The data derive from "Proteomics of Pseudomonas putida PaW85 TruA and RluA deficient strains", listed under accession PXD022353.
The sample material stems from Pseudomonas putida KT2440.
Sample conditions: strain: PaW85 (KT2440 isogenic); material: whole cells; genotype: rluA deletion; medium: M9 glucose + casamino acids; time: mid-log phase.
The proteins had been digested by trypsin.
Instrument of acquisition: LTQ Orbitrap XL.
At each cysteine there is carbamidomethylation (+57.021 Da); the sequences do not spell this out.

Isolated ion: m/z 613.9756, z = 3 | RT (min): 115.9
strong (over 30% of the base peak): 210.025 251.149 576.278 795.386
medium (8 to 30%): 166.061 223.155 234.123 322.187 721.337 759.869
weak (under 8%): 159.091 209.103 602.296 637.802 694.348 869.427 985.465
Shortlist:
1. LHAMIANRPDWCISR, probability 0.90
Chemical formula: C79H126N26O21S2
Mass error: +0.9 ppm
Species: Pseudomonas putida
Measured neutral mass: 1838.905 Da
Order taken from the database: A6-D10, W11-R15
Fragment ions: 159.09 W immonium; 209.10 internal HA; 223.16 a2; 251.15 b2; 322.19 b3; 576.28 y14+++; 637.80 y10++; 694.35 y11++; 721.34 y5; 759.87 y12++; 795.39 y13++